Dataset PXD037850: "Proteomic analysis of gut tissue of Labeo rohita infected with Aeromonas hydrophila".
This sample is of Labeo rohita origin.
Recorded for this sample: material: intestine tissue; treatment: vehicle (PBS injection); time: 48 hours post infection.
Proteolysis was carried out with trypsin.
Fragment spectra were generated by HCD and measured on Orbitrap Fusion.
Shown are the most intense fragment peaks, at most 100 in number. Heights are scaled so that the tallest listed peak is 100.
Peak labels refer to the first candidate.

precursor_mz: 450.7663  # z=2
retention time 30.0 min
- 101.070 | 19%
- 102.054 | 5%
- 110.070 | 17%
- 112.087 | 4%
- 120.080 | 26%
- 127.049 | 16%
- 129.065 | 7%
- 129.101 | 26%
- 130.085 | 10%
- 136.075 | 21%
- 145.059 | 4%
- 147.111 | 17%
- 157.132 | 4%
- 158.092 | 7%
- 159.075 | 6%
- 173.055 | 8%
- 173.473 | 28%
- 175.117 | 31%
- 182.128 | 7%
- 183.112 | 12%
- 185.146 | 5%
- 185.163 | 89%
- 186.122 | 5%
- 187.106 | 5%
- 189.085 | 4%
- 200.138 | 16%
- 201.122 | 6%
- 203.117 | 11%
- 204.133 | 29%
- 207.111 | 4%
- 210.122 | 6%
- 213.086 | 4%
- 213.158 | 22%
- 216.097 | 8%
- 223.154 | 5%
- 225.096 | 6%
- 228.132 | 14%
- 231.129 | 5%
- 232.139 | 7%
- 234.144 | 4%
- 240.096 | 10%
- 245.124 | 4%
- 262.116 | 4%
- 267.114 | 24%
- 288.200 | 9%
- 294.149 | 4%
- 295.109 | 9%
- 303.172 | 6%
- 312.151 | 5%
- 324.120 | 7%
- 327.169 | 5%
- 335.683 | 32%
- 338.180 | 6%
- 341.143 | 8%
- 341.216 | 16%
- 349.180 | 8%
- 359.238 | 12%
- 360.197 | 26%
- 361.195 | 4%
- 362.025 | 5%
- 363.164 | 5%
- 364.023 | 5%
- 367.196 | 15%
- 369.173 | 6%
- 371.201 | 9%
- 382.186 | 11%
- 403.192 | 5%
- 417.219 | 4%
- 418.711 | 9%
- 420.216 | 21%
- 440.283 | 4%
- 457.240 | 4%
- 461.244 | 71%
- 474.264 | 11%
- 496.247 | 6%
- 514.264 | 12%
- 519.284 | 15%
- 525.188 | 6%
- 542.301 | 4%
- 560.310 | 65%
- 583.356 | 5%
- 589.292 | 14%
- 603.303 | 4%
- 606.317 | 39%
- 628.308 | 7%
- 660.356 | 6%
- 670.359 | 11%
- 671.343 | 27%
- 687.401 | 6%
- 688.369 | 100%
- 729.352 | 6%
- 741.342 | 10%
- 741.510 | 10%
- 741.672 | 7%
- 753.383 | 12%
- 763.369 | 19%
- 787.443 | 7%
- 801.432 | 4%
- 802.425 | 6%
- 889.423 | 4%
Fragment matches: {"101.070": "Q immonium", "112.087": "R-NH3 immonium", "129.065": "int. GA", "158.092": "y1-NH3", "159.075": "int. TG", "175.117": "y1", "183.112": "int. VT-H2O", "185.163": "a2", "200.138": "int. VQ-CO", "201.122": "int. VT", "213.158": "b2", "228.132": "int. VQ", "232.139": "y2", "303.172": "y3", "335.683": "y7-H2O²⁺", "341.216": "b3", "360.197": "y4", "440.283": "b4", "461.244": "y5", "542.301": "y6-H2O", "560.310": "y6", "670.359": "y7-H2O", "671.343": "y7-NH3", "688.369": "y7", "787.443": "y8"}
Candidates, best first:
1. LVQVTGAGR, 0.99
Modified residues: none; Molecular formula: C38H69N13O12; Calculated mass: 899.5189 Da; Mass error: -0.9 ppm; Matched intensity: 46%; Bonds covered: 8 of 8; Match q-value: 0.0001; Precursor neutral mass: 899.518 Da
Further peaks fit a co-eluting peptide: M(+15.99)FSVASSR (2+), giving b2 295.109, y3 349.180, y4 420.216, y5 519.284, y6 606.317, y7 753.383